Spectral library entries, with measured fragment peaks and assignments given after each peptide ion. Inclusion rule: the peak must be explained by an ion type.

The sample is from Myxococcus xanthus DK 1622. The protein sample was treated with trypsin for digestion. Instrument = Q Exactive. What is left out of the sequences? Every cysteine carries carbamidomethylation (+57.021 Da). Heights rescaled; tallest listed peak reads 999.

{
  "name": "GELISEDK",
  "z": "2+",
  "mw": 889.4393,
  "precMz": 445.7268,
  "moz": [84.045, 84.081, 86.097, 102.055, 129.102, 130.086, 147.113, 159.077, 187.071, 189.087, 199.181, 201.123, 217.081, 227.175, 244.128, 245.113, 262.140, 272.160, 282.143, 300.155, 314.206, 332.108, 373.172, 391.182, 460.203, 478.215, 573.284, 591.298, 704.383],
  "rel_int": [44, 39, 999, 119, 106, 56, 127, 567, 566, 24, 198, 37, 43, 62, 40, 11, 320, 35, 11, 136, 27, 43, 76, 58, 32, 556, 25, 317, 262],
  "ion": ["imm. E-H2O", "imm. K-NH3", "imm. L/I", "imm. E", "y1-H2O", "y1-NH3", "y1", "a2", "b2", "int(SE-CO)", "int(LI-CO)", "int(IS)", "int(SE)", "int(LI)", "y2-H2O", "y2-NH3", "y2", "a3", "b3-H2O", "b3", "int(LIS)", "int(SED)", "y3-H2O", "y3", "y4-H2O", "y4", "y5-H2O", "y5", "y6"]
}
Assignment confidence: high, 99%

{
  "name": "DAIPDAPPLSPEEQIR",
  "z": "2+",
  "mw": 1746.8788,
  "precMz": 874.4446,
  "moz": [141.102, 169.097, 173.129, 175.119, 183.113, 185.092, 187.072, 201.123, 211.144, 213.087, 272.159, 282.181, 284.124, 300.155, 308.196, 381.177, 395.232, 397.206, 416.261, 534.788, 545.305, 574.312, 583.316, 591.317, 618.831, 724.873, 771.399, 858.429, 865.439, 971.512, 1068.567, 1148.599, 1165.622, 1351.686, 1448.740],
  "rel_int": [20, 52, 19, 144, 39, 21, 113, 53, 20, 183, 36, 61, 327, 62, 38, 41, 21, 16, 123, 70, 42, 18, 999, 21, 42, 174, 190, 133, 62, 40, 258, 17, 600, 47, 230],
  "ion": ["int(AP-CO)", "int(AP)", "int(LS-CO)", "y1", "int(LS-H2O)", "int(SP)", "b2", "int(LS)", "int(IP)", "int(PD)", "a3", "int(AIP)", "int(PDA)", "b3", "int(PPL)", "int(PDAP)", "int(PPLS)", "b4", "y3", "y9^2", "y4", "y10-H2O^2", "y10^2", "int(PDAPPL)", "y11^2", "y13^2", "y6", "y7", "parent-H2O^2", "y8", "y9", "y10-NH3", "y10", "y12", "y13"]
}
Assignment confidence: high, 99%

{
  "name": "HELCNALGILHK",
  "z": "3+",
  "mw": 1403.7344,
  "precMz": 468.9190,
  "moz": [110.072, 129.102, 130.086, 133.043, 147.113, 266.161, 267.109, 270.615, 284.171, 327.637, 362.182, 363.153, 380.192, 397.256, 421.257, 540.224, 567.361, 654.266, 680.445, 697.309, 725.303],
  "rel_int": [999, 573, 258, 114, 526, 355, 338, 131, 542, 120, 211, 179, 288, 194, 199, 292, 766, 637, 274, 90, 452],
  "ion": ["imm. H", "y1-H2O", "y1-NH3", "imm. C(cam)", "y1", "y2-H2O", "b2", "b4^2", "y2", "b5^2", "b3-H2O", "b6^2", "b3", "y3", "int(GILH)", "b4", "y5", "b5", "y6", "a6", "b6"]
}
Assignment confidence: high, 99%

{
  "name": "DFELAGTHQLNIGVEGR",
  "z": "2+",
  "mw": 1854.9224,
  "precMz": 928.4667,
  "moz": [175.119, 232.140, 235.107, 263.103, 266.123, 277.116, 343.196, 361.184, 392.145, 505.231, 517.274, 561.802, 576.264, 612.324, 630.350, 633.288, 640.843, 676.359, 724.386, 732.902, 744.400, 788.414, 797.410, 843.396, 853.368, 857.483, 870.945, 871.399, 919.470, 919.961, 968.520, 985.544, 999.450, 1112.522, 1122.604, 1223.641, 1226.567, 1280.669, 1334.682, 1351.714, 1464.764, 1593.804],
  "rel_int": [198, 423, 544, 698, 39, 52, 42, 235, 999, 216, 488, 222, 68, 62, 185, 41, 247, 333, 39, 312, 318, 45, 135, 38, 38, 356, 120, 61, 229, 373, 42, 493, 127, 59, 508, 248, 134, 676, 43, 573, 158, 48],
  "ion": ["y1", "y2", "a2", "b2", "int(HQ)", "int(FE)", "int(LAGT)", "y3", "b3", "b4", "y5", "y10^2", "b5", "y11^2", "y6", "b6", "y12^2", "y13^2", "y14-NH3^2", "y14^2", "y7", "y15-H2O^2", "y15^2", "a8", "b8-H2O", "y8", "y16^2", "b8", "parent-H2O^2", "parent-NH3^2", "y9-NH3", "y9", "b9", "b10", "y10", "y11", "b11", "y12", "y13-NH3", "y13", "y14", "y15"]
}
Assignment confidence: high, 99%

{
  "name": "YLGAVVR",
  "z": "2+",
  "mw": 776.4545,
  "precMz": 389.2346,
  "moz": [72.082, 86.097, 136.076, 143.118, 158.092, 171.113, 175.119, 228.134, 249.160, 257.161, 274.186, 277.155, 327.203, 356.229, 373.254, 444.293, 484.288, 501.314, 614.398],
  "rel_int": [82, 326, 999, 12, 16, 14, 124, 56, 418, 65, 17, 43, 12, 11, 23, 26, 14, 644, 139],
  "ion": ["imm. V", "imm. L/I", "imm. Y", "int(LG-CO)", "y1-NH3", "int(LG)", "y1", "int(GAV)", "a2", "y2-NH3", "y2", "b2", "int(GAVV)", "y3-NH3", "y3", "y4", "y5-NH3", "y5", "y6"]
}
Assignment confidence: high, 98%